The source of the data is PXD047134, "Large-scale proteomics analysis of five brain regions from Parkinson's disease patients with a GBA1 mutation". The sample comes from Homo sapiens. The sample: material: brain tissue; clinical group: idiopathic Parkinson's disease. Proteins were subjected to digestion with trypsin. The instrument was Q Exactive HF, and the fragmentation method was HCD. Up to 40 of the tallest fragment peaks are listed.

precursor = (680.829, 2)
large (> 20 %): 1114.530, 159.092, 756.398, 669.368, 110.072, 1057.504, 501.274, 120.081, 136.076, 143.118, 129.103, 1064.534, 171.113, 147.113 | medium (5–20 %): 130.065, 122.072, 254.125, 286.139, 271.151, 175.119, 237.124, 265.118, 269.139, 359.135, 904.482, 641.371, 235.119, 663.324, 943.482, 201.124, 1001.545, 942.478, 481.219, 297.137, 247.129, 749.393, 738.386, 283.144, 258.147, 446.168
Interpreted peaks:
247.13: y2
271.15: b2
669.37: b6
756.40: b7
942.48: b8
1057.50: b9
1114.53: b10
286.14: y3-H2O
254.13: b2-NH3
738.39: b7-H2O
641.37: a6
359.14: internal-WDG
446.17: internal-SWDG
159.09: Imm-W
943.48: b8+i
Top hit: NRPTSISWDGLD (confidence 99%)
Monoisotopic mass: 1359.6419 Da
Matched intensity: 46%
Cleavages seen: 6 of 11
From protein: Phosphatidylethanolamine-binding protein 1 (PEBP1, P30086)
Protein positions: 48-59
Taxon: Homo sapiens